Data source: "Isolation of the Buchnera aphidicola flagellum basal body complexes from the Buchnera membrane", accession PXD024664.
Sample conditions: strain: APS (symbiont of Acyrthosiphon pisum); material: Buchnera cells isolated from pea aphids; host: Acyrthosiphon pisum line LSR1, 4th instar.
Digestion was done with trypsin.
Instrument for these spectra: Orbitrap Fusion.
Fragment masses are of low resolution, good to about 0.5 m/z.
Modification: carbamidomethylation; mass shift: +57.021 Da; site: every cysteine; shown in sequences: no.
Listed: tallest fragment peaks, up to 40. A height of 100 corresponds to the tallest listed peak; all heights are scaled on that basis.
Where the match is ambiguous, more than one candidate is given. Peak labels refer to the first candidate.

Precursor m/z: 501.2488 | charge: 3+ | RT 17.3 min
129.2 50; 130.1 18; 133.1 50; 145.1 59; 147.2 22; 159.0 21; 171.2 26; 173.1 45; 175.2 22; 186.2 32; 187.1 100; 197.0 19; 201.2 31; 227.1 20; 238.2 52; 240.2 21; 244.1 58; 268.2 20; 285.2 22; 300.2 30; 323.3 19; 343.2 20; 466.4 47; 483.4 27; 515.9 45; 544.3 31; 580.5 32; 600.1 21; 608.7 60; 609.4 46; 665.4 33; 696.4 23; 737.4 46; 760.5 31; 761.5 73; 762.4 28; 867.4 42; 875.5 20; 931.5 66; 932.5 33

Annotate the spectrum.
y1-H2O (129.2), a2 (145.1), y1 (147.2), b2 (173.1), b3-H2O (268.2), b4 (343.2), y8^2+ (466.4), y9^2+ (515.9), y4 (544.3), y10^2+ (580.5), y11-H2O^2+ (600.1), y11^2+ (608.7), y12^2+ (665.4), y6 (760.5), y8 (931.5), y8 iso1 (932.5)

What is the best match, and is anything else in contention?
ATIGEVGNSEHM[Oxidation]LK
Assignment confidence: high

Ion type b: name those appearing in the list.
b2 and b4.

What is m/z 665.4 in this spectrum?
m/z 665.4 is labelled y12^2+, which refers to the last 12 residues (IGEVGNSEHMLK), charge 2+.

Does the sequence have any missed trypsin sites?
Missed cleavages: none.

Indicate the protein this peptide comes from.
Large ribosomal subunit protein uL2 (rplB, P57588), residues 190 to 203.